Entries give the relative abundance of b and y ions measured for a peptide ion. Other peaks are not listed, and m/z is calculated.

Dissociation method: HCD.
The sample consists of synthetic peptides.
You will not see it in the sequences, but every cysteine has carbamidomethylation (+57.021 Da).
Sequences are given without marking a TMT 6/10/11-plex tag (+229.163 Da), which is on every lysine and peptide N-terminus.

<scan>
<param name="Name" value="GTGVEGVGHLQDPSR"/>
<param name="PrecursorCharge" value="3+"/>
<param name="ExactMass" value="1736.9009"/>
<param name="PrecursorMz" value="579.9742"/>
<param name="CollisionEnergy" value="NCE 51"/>
<Mz>175.119 262.151 287.192 359.204 388.239 445.261 474.231 544.329 602.289 673.372 715.373 730.393 829.462 886.483 909.454</Mz>
<relInt>46 5 9 100 14 57 2 37 4 28 6 42 8 10 2</relInt>
<label>"y1" "y2" "b1" "y3" "b2" "b3" "y4" "b4" "y5" "b5" "y6" "b6" "b7" "b8" "y8"</label>
</scan>

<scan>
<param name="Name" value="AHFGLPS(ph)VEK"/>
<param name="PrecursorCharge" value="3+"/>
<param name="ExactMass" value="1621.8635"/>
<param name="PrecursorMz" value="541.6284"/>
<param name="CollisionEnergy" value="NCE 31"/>
<Mz>219.637 293.171 301.207 321.682 376.276 378.224 426.750 434.723 438.266 505.318 585.335 604.387 642.356 755.440</Mz>
<relInt>6 13 11 100 42 20 3 35 44 47 14 17 81 60</relInt>
<label>"b2++" "b3++" "b1" "b4++" "y1" "b5++" "b6++" "y5++" "b2" "y2" "b3" "y3" "b4" "b5"</label>
</scan>

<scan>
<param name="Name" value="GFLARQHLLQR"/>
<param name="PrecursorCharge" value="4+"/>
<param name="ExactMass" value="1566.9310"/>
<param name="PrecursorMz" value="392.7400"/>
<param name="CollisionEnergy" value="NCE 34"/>
<Mz>175.119 208.634 265.176 287.192 303.178 333.706 347.205 378.900 384.900 387.745 416.262 434.260 451.774 511.304 520.304 529.346 547.344 567.846 576.846 618.381 633.388 641.381 666.405 774.482 902.541</Mz>
<relInt>31 1 2 10 34 2 5 1 1 33 84 25 34 17 100 21 6 6 7 2 1 1 2 1 1</relInt>
<label>"y1" "y3++" "y4++" "b1" "y2" "y5++" "b7+++" "y9+++" "b8+++" "b5++" "y3" "b2" "b6++" "y8++" "b7++" "y4" "b3" "y9++" "b8++" "b4" "b9++" "y10++" "y5" "b5" "b6"</label>
</scan>

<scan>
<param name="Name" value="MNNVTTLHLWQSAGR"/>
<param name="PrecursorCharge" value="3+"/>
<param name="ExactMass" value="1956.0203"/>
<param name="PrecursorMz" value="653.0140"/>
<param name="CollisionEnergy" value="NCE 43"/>
<Mz>159.089 175.119 232.140 303.178 361.211 390.210 475.254 477.749 518.268 570.805 589.297 688.365 704.347 789.413 817.432 890.460 954.490 1003.544 1067.574 1168.622 1269.670</Mz>
<relInt>14 17 4 5 17 19 33 4 23 2 100 37 70 26 51 40 21 15 4 4 4</relInt>
<label>"Imm-W" "y1" "y2" "y3" "b1" "y4" "b2" "y8++" "y5" "b8++" "b3" "b4" "y6" "b5" "y7" "b6" "y8" "b7" "y9" "y10" "y11"</label>
</scan>

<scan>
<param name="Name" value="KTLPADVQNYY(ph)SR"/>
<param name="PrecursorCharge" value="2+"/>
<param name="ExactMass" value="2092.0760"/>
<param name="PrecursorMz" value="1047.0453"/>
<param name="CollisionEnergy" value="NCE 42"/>
<Mz>175.119 262.151 505.181 542.842 587.428 592.376 656.405 668.244 688.476 713.427 782.287 801.560 969.650 1009.414 1084.677 1124.441 1183.745 1292.531</Mz>
<relInt>57 22 18 100 97 15 19 16 63 15 13 43 6 62 51 7 7 15</relInt>
<label>"y1" "y2" "y3" "b6++" "b1" "b7++" "b8++" "y4" "b2" "b9++" "y5" "b3" "b5" "y7" "b6" "y8" "b7" "y10"</label>
</scan>

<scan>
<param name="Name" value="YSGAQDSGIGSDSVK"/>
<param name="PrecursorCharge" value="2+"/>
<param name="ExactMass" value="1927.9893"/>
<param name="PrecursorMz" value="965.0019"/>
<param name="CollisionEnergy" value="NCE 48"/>
<Mz>376.276 393.234 475.344 480.266 537.287 562.376 608.324 677.403 736.383 764.435 821.457 851.410 934.541 938.442 995.463 1078.594</Mz>
<relInt>100 96 17 62 77 46 40 5 23 3 10 50 3 12 18 4</relInt>
<label>"y1" "b1" "y2" "b2" "b3" "y3" "b4" "y4" "b5" "y5" "y6" "b6" "y7" "b7" "b8" "y9"</label>
</scan>

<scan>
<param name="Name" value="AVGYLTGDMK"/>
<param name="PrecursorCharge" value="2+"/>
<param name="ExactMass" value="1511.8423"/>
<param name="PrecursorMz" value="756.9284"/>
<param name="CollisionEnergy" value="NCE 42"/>
<Mz>301.207 376.276 400.276 457.297 507.316 620.361 622.343 679.365 733.445 780.412 834.492 891.514 893.496 1006.541 1056.560 1113.581 1137.581 1212.650</Mz>
<relInt>100 30 39 48 63 37 6 14 13 15 4 2 7 11 3 6 1 3</relInt>
<label>"b1" "y1" "b2" "b3" "y2" "b4" "y3" "y4" "b5" "y5" "b6" "b7" "y6" "b8" "y7" "y8" "b9" "y9"</label>
</scan>

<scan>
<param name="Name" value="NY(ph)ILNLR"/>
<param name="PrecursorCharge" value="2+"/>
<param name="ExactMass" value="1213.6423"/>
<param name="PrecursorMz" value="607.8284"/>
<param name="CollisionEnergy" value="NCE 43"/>
<Mz>175.119 288.203 344.213 402.246 515.330 587.243 628.414 700.327 813.411 871.444 927.454</Mz>
<relInt>100 26 34 14 10 45 5 30 12 3 13</relInt>
<label>"y1" "y2" "b1" "y3" "y4" "b2" "y5" "b3" "b4" "y6" "b5"</label>
</scan>